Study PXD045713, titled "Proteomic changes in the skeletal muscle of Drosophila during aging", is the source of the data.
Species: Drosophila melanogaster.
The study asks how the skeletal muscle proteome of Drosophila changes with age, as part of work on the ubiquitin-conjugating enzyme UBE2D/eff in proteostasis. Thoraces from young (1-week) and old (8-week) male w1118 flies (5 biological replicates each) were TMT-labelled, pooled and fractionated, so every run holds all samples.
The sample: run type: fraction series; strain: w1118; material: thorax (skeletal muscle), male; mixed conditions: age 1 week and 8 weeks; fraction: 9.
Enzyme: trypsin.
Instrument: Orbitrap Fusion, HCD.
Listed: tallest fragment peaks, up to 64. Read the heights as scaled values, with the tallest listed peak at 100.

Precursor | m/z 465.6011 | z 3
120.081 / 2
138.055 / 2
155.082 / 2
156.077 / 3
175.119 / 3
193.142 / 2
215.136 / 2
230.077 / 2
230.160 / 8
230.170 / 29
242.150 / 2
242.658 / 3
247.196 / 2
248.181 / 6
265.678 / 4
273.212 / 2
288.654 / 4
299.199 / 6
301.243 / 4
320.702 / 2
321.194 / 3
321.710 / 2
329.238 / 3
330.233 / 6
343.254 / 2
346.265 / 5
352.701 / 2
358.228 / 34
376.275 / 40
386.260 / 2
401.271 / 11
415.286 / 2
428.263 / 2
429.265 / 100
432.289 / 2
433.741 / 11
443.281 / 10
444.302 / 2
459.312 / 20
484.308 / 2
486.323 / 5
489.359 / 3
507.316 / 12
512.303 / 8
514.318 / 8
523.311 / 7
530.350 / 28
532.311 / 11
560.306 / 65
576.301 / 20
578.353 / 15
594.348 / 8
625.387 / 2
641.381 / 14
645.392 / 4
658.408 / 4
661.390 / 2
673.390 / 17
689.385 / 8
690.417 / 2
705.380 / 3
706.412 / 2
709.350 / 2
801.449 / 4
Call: (tmt)-QAMLQAM(ox)K(tmt)
Chance of being right: 0.75
Next best: (tmt)-QAM(ox)LQAMK(tmt) - 0.25
Observed mass: 1393.781 Da
Assigned peaks under the best match:
whole tag	230.170
internal LQ	242.150
a_1	330.233
b_1	358.228
y_1	376.275
a_2	401.271
b_2	429.265
y_2-CH4SO	459.312
y_2	523.311
y_3-CH4SO	530.350
a_3	532.311
b_3	560.306
y_3	594.348
a_4	645.392
y_4-CH4SO	658.408
b_4	673.390
y_4-NH3	705.380
b_5	801.449